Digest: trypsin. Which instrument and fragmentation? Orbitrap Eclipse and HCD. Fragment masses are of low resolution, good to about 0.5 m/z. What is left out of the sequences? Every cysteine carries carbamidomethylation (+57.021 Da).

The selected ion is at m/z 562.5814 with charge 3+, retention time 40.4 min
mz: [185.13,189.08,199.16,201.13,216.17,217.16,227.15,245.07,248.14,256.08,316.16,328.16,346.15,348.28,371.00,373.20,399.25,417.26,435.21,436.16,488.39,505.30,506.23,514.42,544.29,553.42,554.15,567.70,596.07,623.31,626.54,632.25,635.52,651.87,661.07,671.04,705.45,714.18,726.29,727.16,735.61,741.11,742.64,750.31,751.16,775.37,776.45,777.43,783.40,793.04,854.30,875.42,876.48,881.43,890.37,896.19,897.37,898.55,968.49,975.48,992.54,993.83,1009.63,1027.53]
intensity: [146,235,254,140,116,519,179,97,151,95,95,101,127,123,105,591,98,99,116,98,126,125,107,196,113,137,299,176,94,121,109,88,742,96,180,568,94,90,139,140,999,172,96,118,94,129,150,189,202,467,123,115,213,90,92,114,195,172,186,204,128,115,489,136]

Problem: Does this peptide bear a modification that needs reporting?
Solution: None.

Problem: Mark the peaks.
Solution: {"y3": 373.20, "y8": 975.48, "y10++": 635.52, "y11++": 671.04, "y12++": 735.61, "y13++": 793.04, "b2": 217.16, "b3": 346.15, "b4": 417.26, "b2-H2O": 199.16, "b3-H2O": 328.16, "b4-H2O": 399.25, "a2": 189.08, "y4 or y8++": 488.39}

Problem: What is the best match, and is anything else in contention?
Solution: TDEAFFDSERDPEK (confidence 99%)

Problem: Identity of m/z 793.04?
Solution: For m/z 793.04, the assignment is y13++: the last 13 residues (DEAFFDSERDPEK), charge 2+.

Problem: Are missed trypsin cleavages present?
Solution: Missed cleavage count: 1; located after R10.

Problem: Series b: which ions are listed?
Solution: b2, b3 and b4.